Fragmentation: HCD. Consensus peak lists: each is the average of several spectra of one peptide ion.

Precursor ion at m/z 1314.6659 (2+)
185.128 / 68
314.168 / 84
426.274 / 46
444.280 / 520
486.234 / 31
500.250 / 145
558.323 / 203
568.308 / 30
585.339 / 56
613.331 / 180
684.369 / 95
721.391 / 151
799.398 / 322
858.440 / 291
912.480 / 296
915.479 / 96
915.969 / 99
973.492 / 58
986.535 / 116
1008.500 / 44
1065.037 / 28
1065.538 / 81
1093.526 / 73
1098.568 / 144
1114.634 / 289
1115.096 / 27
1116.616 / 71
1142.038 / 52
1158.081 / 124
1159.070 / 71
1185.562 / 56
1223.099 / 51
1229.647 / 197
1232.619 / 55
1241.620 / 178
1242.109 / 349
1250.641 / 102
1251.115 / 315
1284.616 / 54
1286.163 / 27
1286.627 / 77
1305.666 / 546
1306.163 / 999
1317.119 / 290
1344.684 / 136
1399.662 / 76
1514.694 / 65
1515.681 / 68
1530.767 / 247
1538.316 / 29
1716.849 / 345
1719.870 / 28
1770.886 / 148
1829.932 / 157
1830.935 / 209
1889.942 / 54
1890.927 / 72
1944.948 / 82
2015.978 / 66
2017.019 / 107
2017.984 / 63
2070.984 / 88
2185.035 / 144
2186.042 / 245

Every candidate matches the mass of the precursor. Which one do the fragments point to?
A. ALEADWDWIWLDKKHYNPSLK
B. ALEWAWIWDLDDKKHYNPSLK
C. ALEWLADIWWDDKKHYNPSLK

Answer: C (ALEWLADIWWDDKKHYNPSLK). Count the b and y ions that match: 19 for A, 20 for B and 32 for C.

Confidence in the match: 99%
Annotation: 444.280 is y4; 558.323 is y5; 721.391 is y6; 858.440 is y7; 986.535 is y8; 1114.634 is y9; 1229.647 is y10; 1344.684 is y11; 1530.767 is y12; 1716.849 is y13; 1829.932 is y14; 915.479 is y14 2+; 1944.948 is y15; 2015.978 is y16; 1008.500 is y16 2+; 1065.037 is y17 2+; 1158.081 is y18 2+; 185.128 is b2; 314.168 is b3; 500.250 is b4; 613.331 is b5; 684.369 is b6; 799.398 is b7; 912.480 is b8; 1098.568 is b9; 1284.616 is b10; 1399.662 is b11; 1514.694 is b12; 1770.886 is b14; 2070.984 is b16; 2185.035 is b17; 1241.620 is b20 2+; 426.274 is y4-H2O; 1889.942 is b15-H2O; 1890.927 is b15-NH3; 1232.619 is b20-H2O 2+; 585.339 is a5; 1305.666 is parent-H2O 2+; 1306.163 is parent-NH3 2+; 486.234 is internal WLAD; 915.969 is y14 2+ isotope; 1242.109 is b20 2+ isotope; 1515.681 is b12 isotope; 1830.935 is y14 isotope; 2186.042 is b17 isotope